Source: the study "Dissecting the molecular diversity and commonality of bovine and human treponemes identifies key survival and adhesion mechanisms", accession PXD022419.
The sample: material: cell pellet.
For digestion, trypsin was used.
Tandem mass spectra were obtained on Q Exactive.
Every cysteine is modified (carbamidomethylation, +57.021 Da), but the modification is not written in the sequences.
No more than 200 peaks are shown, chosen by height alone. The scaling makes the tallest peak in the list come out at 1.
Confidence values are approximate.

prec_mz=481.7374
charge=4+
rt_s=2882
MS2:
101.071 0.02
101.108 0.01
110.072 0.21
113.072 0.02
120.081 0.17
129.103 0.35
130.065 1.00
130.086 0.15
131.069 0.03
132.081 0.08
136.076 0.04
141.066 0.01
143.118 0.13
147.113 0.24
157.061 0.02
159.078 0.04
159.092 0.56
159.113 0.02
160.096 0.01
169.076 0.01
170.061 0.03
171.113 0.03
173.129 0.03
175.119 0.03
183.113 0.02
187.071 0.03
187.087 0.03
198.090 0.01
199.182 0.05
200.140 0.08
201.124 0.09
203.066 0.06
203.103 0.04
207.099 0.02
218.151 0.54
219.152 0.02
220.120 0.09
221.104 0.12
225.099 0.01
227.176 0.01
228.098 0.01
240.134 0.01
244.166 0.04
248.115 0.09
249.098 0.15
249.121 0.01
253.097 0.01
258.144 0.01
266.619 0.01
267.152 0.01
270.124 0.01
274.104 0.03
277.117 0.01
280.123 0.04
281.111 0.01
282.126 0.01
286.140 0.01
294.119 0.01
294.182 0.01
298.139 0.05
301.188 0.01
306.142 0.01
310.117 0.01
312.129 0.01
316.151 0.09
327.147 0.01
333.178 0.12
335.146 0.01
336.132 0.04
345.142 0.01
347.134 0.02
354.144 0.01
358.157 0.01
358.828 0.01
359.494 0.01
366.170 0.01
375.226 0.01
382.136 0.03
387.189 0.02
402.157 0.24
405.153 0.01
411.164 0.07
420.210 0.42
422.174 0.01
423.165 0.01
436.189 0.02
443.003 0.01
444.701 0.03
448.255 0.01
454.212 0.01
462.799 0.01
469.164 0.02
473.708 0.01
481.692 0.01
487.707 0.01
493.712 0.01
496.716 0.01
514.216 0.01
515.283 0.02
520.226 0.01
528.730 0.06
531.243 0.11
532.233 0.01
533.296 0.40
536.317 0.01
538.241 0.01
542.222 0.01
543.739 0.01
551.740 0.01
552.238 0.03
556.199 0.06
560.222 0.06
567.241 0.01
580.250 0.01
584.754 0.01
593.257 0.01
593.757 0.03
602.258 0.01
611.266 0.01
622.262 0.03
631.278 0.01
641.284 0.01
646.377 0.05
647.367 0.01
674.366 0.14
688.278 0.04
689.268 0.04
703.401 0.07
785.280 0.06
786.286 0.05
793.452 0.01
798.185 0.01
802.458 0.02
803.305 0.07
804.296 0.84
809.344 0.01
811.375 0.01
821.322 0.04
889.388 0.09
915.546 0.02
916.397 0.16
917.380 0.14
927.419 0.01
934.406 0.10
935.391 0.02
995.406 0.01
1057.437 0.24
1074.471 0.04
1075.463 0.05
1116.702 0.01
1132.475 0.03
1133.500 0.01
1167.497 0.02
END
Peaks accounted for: 147.113 = y1 +K, 218.151 = y2 +A, 333.178 = y3 +D, 420.210 = y4 +S, 533.296 = y5 +I, 267.152 = y5^2, 646.377 = y6 +I, 703.401 = y7 +G, 821.322 = b7, 411.164 = b7^2, 934.406 = b8 +L, 611.266 = b10^2 +WT, 129.103 = y1-H2O, 130.086 = y1-NH3, 200.140 = y2-H2O, 201.124 = y2-NH3, 316.151 = y3-NH3, 515.283 = y5-H2O, 258.144 = y5-H2O^2, 248.115 = b2-H2O, 249.098 = b2-NH3, 335.146 = b3-H2O, 336.132 = b3-NH3, 423.165 = b4-NH3, 560.222 = b5-NH3, 280.123 = b5-H2O^2, 688.278 = b6-H2O, 689.268 = b6-NH3, 803.305 = b7-H2O, 804.296 = b7-NH3, 402.157 = b7-H2O^2, 916.397 = b8-H2O, 917.380 = b8-NH3, 551.740 = b9-H2O^2, 552.238 = b9-NH3^2, 101.071 = a1, 141.066 = int(TG-H2O), 143.118 = int(GI-CO), 159.078 = int(TG), 171.113 = int(GI), 187.071 = int(DA), 199.182 = int(II-CO), 203.066 = int(SD), 225.099 = int(HS), 227.176 = int(II), 274.104 = int(SDA), 294.119 = int(HSS-H2O), 312.129 = int(HSS), 354.144 = int(SHE), 382.136 = int(HED), 387.189 = int(ISDA), 101.108 = Imm-K, 110.072 = Imm-H, 159.092 = Imm-W, 160.096 = Imm-W 13C, 219.152 = y2 13C
Ranked matches: {"QHSSHEDLWTGIISDAK": "secure, 99%"}
Modifications: none | Formula: C83H126N24O29 | Calculated monoisotopic mass: 1922.9123 Da | Backbone bonds with an ion: 9 of 16